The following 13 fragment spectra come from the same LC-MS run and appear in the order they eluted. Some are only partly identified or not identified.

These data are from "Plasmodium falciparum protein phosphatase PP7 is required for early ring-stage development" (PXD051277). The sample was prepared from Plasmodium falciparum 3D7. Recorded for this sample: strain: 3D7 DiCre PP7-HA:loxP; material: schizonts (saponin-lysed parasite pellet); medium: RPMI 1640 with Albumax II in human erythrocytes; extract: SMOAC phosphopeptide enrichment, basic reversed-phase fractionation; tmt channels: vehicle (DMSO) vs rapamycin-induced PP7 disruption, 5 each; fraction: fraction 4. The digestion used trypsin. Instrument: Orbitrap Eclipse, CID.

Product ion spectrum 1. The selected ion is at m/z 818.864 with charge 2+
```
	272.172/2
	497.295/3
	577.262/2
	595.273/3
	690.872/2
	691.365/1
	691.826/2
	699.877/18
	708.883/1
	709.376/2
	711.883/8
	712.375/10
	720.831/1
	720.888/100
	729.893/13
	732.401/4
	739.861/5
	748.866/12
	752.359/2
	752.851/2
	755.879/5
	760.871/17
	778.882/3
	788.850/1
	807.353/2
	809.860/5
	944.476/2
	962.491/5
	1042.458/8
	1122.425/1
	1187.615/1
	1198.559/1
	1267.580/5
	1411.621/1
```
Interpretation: [TMT6plex]-YRNS[Phospho]PDRS[Phospho]PR
Confidence in the match: good
Calculated mass: 1635.7123 Da
Assignments:
y(2)	272.172
y(4)	595.273
y(6)	807.353
b(6)	1042.458
b(7)	1198.559
y(4)-H3PO4	497.295
y(4)-H2O	577.262
y(6)-H3PO4	709.376
b(4)-H3PO4	732.401
b(6)-H3PO4	944.476
b(8)-H3PO4	1267.580
precursor-H2O 2+	809.860

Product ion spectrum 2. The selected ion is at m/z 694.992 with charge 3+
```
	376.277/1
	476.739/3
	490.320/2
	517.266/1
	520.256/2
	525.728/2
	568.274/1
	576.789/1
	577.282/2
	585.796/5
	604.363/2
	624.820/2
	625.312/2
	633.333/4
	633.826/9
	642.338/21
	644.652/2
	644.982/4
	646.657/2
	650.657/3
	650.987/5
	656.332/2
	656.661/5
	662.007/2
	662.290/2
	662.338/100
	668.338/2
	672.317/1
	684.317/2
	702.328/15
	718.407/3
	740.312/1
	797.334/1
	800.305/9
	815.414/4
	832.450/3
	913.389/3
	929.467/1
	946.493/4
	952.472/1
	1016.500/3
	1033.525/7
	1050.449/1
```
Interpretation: [TMT6plex]-S[Phospho]NSSDIHSNNNNNK[TMT6plex]
Confidence in the match: tentative
Other possibilities: [TMT6plex]-SNS[Phospho]SDIHSNNNNNK[TMT6plex] (speculative); [TMT6plex]-SNSS[Phospho]DIHSNNNNNK[TMT6plex] (speculative)
From protein: Oxidation resistance protein 1 (PF3D7_0919800, Q8I2V5) | Location: 936-949 | Organism: Plasmodium falciparum
Assignments under the best match:
y(1)	376.277
y(2)	490.320
y(3)	604.363
y(4)	718.407
y(5)	832.450
y(6)	946.493
y(7)	1033.525
y(7) 2+	517.266
y(8) 2+	585.796
y(9) 2+	642.338
b(5)	800.305
b(6)	913.389
b(7)	1050.449
b(7) 2+	525.728
b(11) 2+	740.312
b(12) 2+	797.334
y(6)-NH3	929.467
y(7)-NH3	1016.500
y(8)-H2O 2+	576.789
y(9)-H2O 2+	633.333
y(9)-NH3 2+	633.826
b(5)-H3PO4	702.328
b(6)-H3PO4	815.414
b(7)-H3PO4	952.472
b(7)-H3PO4 2+	476.739
b(8)-H3PO4 2+	520.256
b(9)-H3PO4 2+	577.282
precursor-H3PO4 3+	662.338

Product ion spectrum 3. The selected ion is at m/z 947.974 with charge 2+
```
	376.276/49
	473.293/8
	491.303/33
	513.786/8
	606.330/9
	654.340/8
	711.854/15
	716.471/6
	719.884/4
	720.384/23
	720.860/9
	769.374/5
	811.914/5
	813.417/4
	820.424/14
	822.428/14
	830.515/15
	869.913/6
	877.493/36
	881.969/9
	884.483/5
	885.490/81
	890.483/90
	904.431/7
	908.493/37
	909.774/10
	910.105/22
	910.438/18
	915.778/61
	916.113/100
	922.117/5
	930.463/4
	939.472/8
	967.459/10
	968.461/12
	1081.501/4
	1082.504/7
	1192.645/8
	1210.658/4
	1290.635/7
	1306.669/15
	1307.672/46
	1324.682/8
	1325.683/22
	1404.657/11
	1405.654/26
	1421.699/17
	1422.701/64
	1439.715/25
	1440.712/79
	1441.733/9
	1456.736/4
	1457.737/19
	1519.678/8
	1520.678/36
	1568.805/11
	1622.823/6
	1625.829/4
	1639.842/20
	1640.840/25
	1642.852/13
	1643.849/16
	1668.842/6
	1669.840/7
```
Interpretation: [TMT6plex]-EK[TMT6plex]NS[Phospho]YEDDK[TMT6plex]
Confidence in the match: firm
Calculated mass: 1893.9330 Da | From protein: Calcium-dependent protein kinase 7 (PF3D7_1123100, Q8IID2) | Location: 1017-1025 | Organism: Plasmodium falciparum
Assignments:
y(1)	376.276
y(2)	491.303
y(3)	606.330
b(2)	716.471
b(3)	830.515
b(7)	1404.657
b(8)	1519.678
y(2)-H2O	473.293
y(6)-H3PO4	967.459
y(7)-H3PO4	1081.501
y(8)-H3PO4 2+	719.884
b(7)-H3PO4	1306.669
b(8)-H3PO4	1421.699
y(6)-H3PO4 isotope	968.461

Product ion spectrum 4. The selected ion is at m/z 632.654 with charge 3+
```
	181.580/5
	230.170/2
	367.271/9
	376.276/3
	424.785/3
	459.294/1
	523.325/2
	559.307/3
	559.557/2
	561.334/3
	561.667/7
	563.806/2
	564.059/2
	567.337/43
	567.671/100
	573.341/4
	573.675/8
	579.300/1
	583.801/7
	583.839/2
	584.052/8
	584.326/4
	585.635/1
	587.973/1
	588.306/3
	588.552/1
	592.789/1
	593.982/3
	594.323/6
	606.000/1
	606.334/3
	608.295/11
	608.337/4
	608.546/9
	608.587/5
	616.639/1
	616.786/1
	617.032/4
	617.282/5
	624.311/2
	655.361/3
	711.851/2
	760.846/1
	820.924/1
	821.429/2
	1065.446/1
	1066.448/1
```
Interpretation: [TMT6plex]-EINS[Phospho]QS[Phospho]DK[TMT6plex]K[TMT6plex]
Confidence in the match: good
Calculated mass: 1894.9411 Da | From protein: Pre-mRNA splicing factor, putative (PF3D7_0403200, Q8I1Z8) | Location: 496-504 | Organism: Plasmodium falciparum
Assignments:
y(1)	376.276
y(2) 2+	367.271
y(3) 2+	424.785
b(8) 2+	760.846
y(4)-H3PO4 2+	459.294
y(5)-H3PO4 2+	523.325
y(5)-NH3 2+	563.806
b(4)-H3PO4	655.361
b(7)-H3PO4	1065.446
b(8)-H3PO4 2+	711.851
whole tag	230.170
b(7)-H3PO4 isotope	1066.448

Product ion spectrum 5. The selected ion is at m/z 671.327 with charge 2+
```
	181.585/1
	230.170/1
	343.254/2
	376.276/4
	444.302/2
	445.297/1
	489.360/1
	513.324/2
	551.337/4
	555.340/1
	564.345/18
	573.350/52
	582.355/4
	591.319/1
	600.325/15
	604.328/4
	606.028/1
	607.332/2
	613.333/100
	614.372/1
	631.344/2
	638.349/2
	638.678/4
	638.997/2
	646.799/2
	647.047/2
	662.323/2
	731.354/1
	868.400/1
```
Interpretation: [TMT6plex]-ITS[Phospho]TSS[Phospho]K[TMT6plex]
Confidence in the match: fair
Other possibilities: [TMT6plex]-ITS[Phospho]TS[Phospho]SK[TMT6plex] (speculative)
From protein: Uncharacterized protein (PF3D7_1014900, Q8IJP6) | Location: 1426-1432 | Organism: Plasmodium falciparum
Assignments under the best match:
y(1)	376.276
y(4)	731.354
b(1)	343.254
b(2)	444.302
y(2)-H3PO4	445.297
b(3)-H3PO4	513.324
b(4)-H3PO4	614.372
b(6)-H3PO4	868.400
precursor-H2O 2+	662.323
whole tag	230.170

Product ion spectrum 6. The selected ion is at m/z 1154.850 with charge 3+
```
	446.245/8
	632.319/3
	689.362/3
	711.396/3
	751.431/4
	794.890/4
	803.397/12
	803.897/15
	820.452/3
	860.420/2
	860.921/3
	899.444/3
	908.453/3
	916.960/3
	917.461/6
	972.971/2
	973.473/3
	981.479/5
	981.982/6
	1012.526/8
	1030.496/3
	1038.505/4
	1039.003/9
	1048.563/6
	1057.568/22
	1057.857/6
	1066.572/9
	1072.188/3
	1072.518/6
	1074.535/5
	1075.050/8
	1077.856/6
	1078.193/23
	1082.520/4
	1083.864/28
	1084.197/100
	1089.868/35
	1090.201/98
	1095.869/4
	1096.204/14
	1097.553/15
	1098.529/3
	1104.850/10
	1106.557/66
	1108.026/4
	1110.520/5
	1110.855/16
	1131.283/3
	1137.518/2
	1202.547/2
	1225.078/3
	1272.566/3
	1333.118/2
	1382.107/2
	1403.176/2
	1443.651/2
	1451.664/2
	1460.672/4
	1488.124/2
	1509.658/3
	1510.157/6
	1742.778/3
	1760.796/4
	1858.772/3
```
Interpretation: [TMT6plex]-TDTHTNIHNINDNIENSSS[Phospho]QS[Phospho]FNNK[TMT6plex]
Confidence in the match: speculative
Other possibilities: [TMT6plex]-TDTHTNIHNINDNIENSS[Phospho]SQS[Phospho]FNNK[TMT6plex] (speculative); [TMT6plex]-TDTHTNIHNINDNIENS[Phospho]SSQS[Phospho]FNNK[TMT6plex] (speculative); [TMT6plex]-TDTHTNIHNINDNIENSS[Phospho]S[Phospho]QSFNNK[TMT6plex] (speculative)
From protein: Protein CAF40, putative (PF3D7_0507600, Q8I427) | Location: 550-574 | Organism: Plasmodium falciparum
Assignments under the best match:
y(4)	751.431
b(2)	446.245
b(6)	899.444
b(7)	1012.526
b(9) 2+	632.319
b(12) 2+	803.397
b(13) 2+	860.420
b(14) 2+	916.960
b(15) 2+	981.479
b(16) 2+	1038.505
y(5)-H3PO4	820.452
y(8)-H3PO4	1202.547
b(12)-NH3 2+	794.890
b(14)-NH3 2+	908.453
b(15)-NH3 2+	972.971
b(12) 2+ isotope	803.897
b(13) 2+ isotope	860.921
b(14) 2+ isotope	917.461
b(15)-NH3 2+ isotope	973.473
b(15) 2+ isotope	981.982
b(16) 2+ isotope	1039.003

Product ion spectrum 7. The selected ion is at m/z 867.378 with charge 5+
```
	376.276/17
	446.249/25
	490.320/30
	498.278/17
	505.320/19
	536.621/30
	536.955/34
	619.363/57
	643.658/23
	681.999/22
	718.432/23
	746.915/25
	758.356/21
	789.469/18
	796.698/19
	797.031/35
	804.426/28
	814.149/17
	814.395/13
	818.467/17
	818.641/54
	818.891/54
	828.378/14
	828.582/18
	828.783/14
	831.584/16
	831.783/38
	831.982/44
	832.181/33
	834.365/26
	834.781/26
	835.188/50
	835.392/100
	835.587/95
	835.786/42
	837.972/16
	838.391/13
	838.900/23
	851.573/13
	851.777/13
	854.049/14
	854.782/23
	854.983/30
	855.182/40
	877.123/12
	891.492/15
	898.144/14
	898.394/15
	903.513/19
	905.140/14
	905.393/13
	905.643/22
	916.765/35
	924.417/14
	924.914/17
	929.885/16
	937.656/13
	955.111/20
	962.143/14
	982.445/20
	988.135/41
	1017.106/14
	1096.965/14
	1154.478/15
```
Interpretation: [TMT6plex]-RNIYDEK[TMT6plex]DDS[Phospho]HDDNDDGDNMENHM[Oxidation]NGIENK[TMT6plex]
Confidence in the match: fair
Other possibilities: [TMT6plex]-RNIYDEK[TMT6plex]DDS[Phospho]HDDNDDGDNM[Oxidation]ENHMNGIENK[TMT6plex] (speculative)
From protein: U5 small nuclear ribonucleoprotein component, putative (PF3D7_1003800, Q8IJZ9) | Location: 916-945 | Organism: Plasmodium falciparum
Assignments under the best match:
y(1)	376.276
y(2)	490.320
y(3)	619.363
y(5)	789.469
y(6)	903.513
y(12) 2+	838.391
y(14) 2+	924.417
b(5)	891.492
b(5) 2+	446.249
b(8) 2+	746.915
b(8) 3+	498.278
b(9) 2+	804.426
b(9) 3+	536.621
b(9) 3+ isotope	536.955
y(12) 2+ isotope	838.900
y(14) 2+ isotope	924.914

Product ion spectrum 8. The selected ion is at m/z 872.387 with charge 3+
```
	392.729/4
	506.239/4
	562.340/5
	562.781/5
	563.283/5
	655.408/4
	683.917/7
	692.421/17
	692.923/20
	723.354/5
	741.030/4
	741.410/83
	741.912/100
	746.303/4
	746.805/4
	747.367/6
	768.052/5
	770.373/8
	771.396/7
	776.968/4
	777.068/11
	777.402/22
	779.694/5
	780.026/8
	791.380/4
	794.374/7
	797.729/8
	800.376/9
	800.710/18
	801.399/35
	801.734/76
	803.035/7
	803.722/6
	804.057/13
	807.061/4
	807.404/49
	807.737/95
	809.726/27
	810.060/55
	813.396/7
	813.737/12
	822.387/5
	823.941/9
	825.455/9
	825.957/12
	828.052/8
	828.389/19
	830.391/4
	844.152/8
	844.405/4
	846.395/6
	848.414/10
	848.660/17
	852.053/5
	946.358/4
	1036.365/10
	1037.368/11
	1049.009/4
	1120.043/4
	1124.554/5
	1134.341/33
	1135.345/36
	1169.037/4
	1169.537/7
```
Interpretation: [TMT6plex]-RLSS[Phospho]EEIK[TMT6plex]PAGC[Carbamidomethyl]C[Carbamidomethyl]S[Phospho]AAC[Carbamidomethyl]T
Confidence in the match: tentative
Other possibilities: [TMT6plex]-RLS[Phospho]SEEIK[TMT6plex]PAGC[Carbamidomethyl]C[Carbamidomethyl]S[Phospho]AAC[Carbamidomethyl]T (speculative)
From protein: Inner membrane complex protein 1c, putative (PF3D7_1003600, Q8IK01) | Location: 264-281 | Organism: Plasmodium falciparum
Assignments under the best match:
y(10)	1134.341
y(11) 2+	746.303
b(6) 2+	506.239
b(7)	1124.554
b(7) 2+	562.781
b(8) 2+	741.410
b(10) 2+	825.455
y(10)-H3PO4	1036.365
b(4)-H3PO4	655.408
b(5)-H3PO4 2+	392.729
b(8)-H3PO4 2+	692.421
b(7) 2+ isotope	563.283
b(8)-H3PO4 2+ isotope	692.923
b(8) 2+ isotope	741.912
y(11) 2+ isotope	746.805
b(10) 2+ isotope	825.957
y(10)-H3PO4 isotope	1037.368
y(10) isotope	1135.345

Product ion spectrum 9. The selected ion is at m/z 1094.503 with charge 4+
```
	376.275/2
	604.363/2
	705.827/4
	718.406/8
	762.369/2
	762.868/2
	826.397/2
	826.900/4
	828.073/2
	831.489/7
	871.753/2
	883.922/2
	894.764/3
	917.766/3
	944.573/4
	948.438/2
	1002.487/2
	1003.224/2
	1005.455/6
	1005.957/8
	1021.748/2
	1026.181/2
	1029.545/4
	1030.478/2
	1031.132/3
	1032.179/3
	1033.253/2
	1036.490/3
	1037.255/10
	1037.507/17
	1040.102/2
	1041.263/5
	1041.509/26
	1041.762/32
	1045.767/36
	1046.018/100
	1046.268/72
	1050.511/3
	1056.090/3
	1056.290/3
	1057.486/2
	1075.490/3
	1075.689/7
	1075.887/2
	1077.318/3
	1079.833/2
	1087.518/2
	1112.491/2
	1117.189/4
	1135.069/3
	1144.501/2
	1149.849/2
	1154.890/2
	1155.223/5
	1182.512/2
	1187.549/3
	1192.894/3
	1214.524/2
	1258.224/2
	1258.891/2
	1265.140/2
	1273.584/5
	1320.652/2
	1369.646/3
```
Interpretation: [TMT6plex]-LNENTGNDADHIQNEDNK[TMT6plex]MS[Phospho]S[Phospho]QNNEIINNNK[TMT6plex]
Confidence in the match: good
Calculated mass: 4373.9830 Da | From protein: Ubiquitin-like protein, putative (PF3D7_0922100, Q8I2T2) | Location: 1235-1265 | Organism: Plasmodium falciparum
Assignments:
y(1)	376.275
y(3)	604.363
y(4)	718.406
y(5)	831.489
y(6)	944.573
b(8)	1087.518
b(10)	1273.584
b(11) 2+	705.827
b(12) 2+	762.369
b(13) 2+	826.397
b(16) 2+	1005.455
b(12) 2+ isotope	762.868
b(13) 2+ isotope	826.900
b(16) 2+ isotope	1005.957

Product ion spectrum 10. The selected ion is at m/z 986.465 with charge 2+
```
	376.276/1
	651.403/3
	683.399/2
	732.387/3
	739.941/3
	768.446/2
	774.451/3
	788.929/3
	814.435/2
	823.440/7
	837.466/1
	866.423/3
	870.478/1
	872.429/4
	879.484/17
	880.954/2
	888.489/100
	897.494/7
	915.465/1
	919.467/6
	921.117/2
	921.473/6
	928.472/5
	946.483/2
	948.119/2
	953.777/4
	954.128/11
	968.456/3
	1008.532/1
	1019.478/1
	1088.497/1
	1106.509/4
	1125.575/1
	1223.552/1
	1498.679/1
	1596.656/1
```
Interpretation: [Acetyl]-ADS[Phospho]IK[TMT6plex]SSNS[Phospho]FQK[TMT6plex]
Confidence in the match: tentative
Other possibilities: [Acetyl]-ADS[Phospho]IK[TMT6plex]SS[Phospho]NSFQK[TMT6plex] (speculative)
From protein: Inner membrane complex protein 1c, putative (PF3D7_1003600, Q8IK01) | Location: 2-13 | Organism: Plasmodium falciparum
Assignments under the best match:
y(1)	376.276
y(3)	651.403
y(6)	1019.478
y(7)	1106.509
y(8) 2+	732.387
y(9) 2+	788.929
y(10) 2+	872.429
b(5)	866.423
b(11)	1596.656
y(7)-H3PO4	1008.532
y(7)-H2O	1088.497
y(8)-H3PO4 2+	683.399
y(9)-H3PO4 2+	739.941
y(10)-H3PO4 2+	823.440
y(11)-H3PO4 2+	880.954
b(5)-H3PO4	768.446
b(9)-H3PO4	1223.552
b(11)-H3PO4	1498.679

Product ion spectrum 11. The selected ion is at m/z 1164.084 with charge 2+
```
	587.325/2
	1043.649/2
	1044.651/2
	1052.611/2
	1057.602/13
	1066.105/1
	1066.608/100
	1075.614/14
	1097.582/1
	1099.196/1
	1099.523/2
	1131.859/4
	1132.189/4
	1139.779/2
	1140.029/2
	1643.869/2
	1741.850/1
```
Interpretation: [TMT6plex]-IEDK[TMT6plex]VST[Phospho]IS[Phospho]AC[Carbamidomethyl]EK[TMT6plex]
Confidence in the match: tentative
Other possibilities: [TMT6plex]-IEDK[TMT6plex]VS[Phospho]TIS[Phospho]AC[Carbamidomethyl]EK[TMT6plex] (speculative); [TMT6plex]-IEDK[TMT6plex]VS[Phospho]T[Phospho]ISAC[Carbamidomethyl]EK[TMT6plex] (speculative)
From protein: Uncharacterized protein (PF3D7_1435600, Q8ILA8) | Location: 837-849 | Organism: Plasmodium falciparum
Assignments under the best match:
b(3)	587.325
b(5)	1043.649
y(7)-H3PO4	1099.523
b(5) isotope	1044.651

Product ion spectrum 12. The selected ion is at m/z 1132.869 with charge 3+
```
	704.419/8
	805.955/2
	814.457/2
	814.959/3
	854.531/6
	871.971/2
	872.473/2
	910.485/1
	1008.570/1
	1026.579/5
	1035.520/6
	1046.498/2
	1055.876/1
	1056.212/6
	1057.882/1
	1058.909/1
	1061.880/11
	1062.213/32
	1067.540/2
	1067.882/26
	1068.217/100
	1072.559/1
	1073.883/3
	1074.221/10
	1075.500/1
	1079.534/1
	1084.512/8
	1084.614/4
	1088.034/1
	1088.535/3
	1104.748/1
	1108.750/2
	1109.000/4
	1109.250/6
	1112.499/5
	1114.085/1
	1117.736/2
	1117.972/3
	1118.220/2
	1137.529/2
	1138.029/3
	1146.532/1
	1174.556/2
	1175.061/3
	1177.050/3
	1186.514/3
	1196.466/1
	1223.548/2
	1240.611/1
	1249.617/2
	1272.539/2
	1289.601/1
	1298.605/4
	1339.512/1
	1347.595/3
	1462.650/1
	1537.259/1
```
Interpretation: [TMT6plex]-VLFDS[Phospho]S[Phospho]SEREDDEK[TMT6plex]DGDHEIVK[TMT6plex]
Confidence in the match: speculative
Other possibilities: [TMT6plex]-VLFDS[Phospho]SS[Phospho]EREDDEK[TMT6plex]DGDHEIVK[TMT6plex] (speculative); [TMT6plex]-VLFDSS[Phospho]S[Phospho]EREDDEK[TMT6plex]DGDHEIVK[TMT6plex] (speculative)
Assignments under the best match:
y(5)	854.531
y(7)	1026.579
y(10) 2+	814.457
y(11) 2+	871.971
b(4)	704.419
y(7)-H2O	1008.570
y(10) 2+ isotope	814.959
y(11) 2+ isotope	872.473

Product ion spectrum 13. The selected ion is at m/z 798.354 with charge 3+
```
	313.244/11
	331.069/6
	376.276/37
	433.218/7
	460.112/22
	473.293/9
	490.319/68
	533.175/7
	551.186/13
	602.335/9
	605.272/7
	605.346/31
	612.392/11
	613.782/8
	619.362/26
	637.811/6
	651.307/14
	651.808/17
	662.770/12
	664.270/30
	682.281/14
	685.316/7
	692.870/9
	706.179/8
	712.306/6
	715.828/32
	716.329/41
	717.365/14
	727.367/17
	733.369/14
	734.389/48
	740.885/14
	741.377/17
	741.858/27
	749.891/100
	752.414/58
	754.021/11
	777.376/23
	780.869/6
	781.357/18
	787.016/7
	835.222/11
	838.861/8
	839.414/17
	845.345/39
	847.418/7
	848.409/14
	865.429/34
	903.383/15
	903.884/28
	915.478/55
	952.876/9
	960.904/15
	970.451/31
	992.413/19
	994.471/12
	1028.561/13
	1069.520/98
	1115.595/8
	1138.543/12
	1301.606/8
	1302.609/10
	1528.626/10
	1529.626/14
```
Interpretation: [TMT6plex]-ISS[Phospho]IEMVS[Phospho]YEMDENK[TMT6plex]
Confidence in the match: tentative
Other possibilities: [TMT6plex]-IS[Phospho]SIEMVS[Phospho]YEMDENK[TMT6plex] (speculative); [TMT6plex]-ISS[Phospho]IEMVSY[Phospho]EMDENK[TMT6plex] (speculative); [TMT6plex]-IS[Phospho]SIEMVSY[Phospho]EMDENK[TMT6plex] (speculative)
From protein: glutamate--cysteine ligase (PF3D7_0918900, Q8I2W4) | Location: 222-236 | Organism: Plasmodium falciparum
Assignments under the best match:
y(1)	376.276
y(2)	490.319
y(3)	619.362
y(4)	734.389
y(5)	865.429
y(5) 2+	433.218
y(6)	994.471
y(8) 2+	662.770
y(9) 2+	712.306
b(5)	839.414
b(6)	970.451
b(7)	1069.520
b(10)	1528.626
y(2)-NH3	473.293
y(3)-NH3	602.335
y(4)-NH3	717.365
y(5)-H2O	847.418
y(5)-NH3	848.409
y(8)-H3PO4 2+	613.782
b(4)-H3PO4	612.392
b(8)-H3PO4	1138.543
b(9)-H3PO4	1301.606
internal S[Phospho]YE	460.112
b(9)-H3PO4 isotope	1302.609
b(10) isotope	1529.626